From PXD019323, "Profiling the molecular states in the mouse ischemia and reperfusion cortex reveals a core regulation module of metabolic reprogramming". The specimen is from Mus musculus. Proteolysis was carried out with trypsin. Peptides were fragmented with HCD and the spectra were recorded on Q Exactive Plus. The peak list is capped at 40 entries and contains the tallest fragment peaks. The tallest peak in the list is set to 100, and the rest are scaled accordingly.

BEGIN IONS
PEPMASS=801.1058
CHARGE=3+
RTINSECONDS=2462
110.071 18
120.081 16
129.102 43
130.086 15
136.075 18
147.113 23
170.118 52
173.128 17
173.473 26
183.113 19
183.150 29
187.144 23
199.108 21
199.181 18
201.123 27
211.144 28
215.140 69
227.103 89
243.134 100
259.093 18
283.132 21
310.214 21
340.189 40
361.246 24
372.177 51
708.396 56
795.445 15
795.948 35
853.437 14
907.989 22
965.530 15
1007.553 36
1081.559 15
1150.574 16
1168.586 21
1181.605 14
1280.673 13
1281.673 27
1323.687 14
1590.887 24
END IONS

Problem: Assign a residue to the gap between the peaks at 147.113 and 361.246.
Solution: The interval measures 214.133 and matches lysine (K) with hydroxyisobutyrylation, residue mass 214.132.

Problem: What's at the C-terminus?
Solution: Lysine [K].

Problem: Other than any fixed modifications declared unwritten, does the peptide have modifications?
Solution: Yes. Present: hydroxyisobutyrylation on K20.

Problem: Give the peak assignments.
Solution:
147.113	y1
361.246	y2
708.396	y5
1007.553	y8
907.989	y15^2
201.123	b2
853.437	b8
1081.559	b10
1168.586	b11
1281.673	b12
129.102	y1-H2O
130.086	y1-NH3
183.113	b2-H2O
1150.574	b11-H2O
173.128	a2
110.071	Imm-H
136.075	Imm-Y

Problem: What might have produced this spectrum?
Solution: LSSSIVHEIDSILGNKPYSK(hib)K
Assignment confidence: 90%

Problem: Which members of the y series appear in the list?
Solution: y1, y2, y5, y8 and y15.

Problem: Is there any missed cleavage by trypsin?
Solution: Missed cleavages: none.

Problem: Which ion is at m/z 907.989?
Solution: m/z: 907.989 | Ion: y15^2 | Description: the last 15 residues (HEIDSILGNKPYSKK), charge 2+

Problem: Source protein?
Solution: Voltage-gated potassium channel subunit beta-2 (Kcnab2, P62482), residues 343 to 363.